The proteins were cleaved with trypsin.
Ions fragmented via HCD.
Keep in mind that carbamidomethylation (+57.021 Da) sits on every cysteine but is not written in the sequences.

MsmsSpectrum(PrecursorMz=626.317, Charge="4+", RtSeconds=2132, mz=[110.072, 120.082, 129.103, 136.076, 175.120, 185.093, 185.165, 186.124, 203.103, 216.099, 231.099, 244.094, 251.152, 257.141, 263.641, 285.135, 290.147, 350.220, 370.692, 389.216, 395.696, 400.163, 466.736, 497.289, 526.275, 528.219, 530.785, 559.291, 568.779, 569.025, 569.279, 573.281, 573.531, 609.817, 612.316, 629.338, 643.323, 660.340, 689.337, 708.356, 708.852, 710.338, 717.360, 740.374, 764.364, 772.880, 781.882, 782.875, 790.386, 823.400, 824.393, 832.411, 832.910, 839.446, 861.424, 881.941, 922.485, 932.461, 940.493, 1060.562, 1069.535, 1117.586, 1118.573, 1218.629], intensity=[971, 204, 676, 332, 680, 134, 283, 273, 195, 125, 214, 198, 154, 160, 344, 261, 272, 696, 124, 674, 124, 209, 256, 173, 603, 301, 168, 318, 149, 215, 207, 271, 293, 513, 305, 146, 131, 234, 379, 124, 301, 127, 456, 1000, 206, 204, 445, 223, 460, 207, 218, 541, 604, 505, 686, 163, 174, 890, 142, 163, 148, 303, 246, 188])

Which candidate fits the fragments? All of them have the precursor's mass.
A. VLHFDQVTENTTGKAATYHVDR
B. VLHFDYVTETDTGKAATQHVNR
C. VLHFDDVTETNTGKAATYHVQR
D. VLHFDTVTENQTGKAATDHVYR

A

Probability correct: 0.99
Ions assigned: y1 = 175.120, y2 = 290.147, y3 = 389.216, y4 = 526.275, y4^2 = 263.641, y5 = 689.337, y6 = 790.386, y6^2 = 395.696, y7 = 861.424, y8 = 932.461, y8^2 = 466.736, y9 = 1060.562, y9^2 = 530.785, y10 = 1117.586, y10^2 = 559.291, y11 = 1218.629, y11^2 = 609.817, y12^2 = 660.340, y13^2 = 717.360, y14^2 = 781.882, y15^2 = 832.411, y16^2 = 881.941, y20^4 = 573.281, b3 = 350.220, b4 = 497.289, b5 = 612.316, b6 = 740.374, b6^2 = 370.692, b7 = 839.446, b8 = 940.493, b9 = 1069.535, y13-18^2 = 708.356, y13-17^2 = 708.852, y14-18^2 = 772.880, y15-18^2 = 823.400, b8-18 = 922.485, a2 = 185.165, int(TT-18) = 185.093, int(GK) = 186.124, int(TT) = 203.103, int(NT) = 216.099, int(TE) = 231.099, int(DQ) = 244.094, int(LH) = 251.152, int(HF-28) = 257.141, int(HF) = 285.135, int(HFD) = 400.163, int(HFDQ) = 528.219, immonium H = 110.072, immonium F = 120.082, immonium Y = 136.076, y20^4 M+1 = 573.531, y15^2 M+1 = 832.910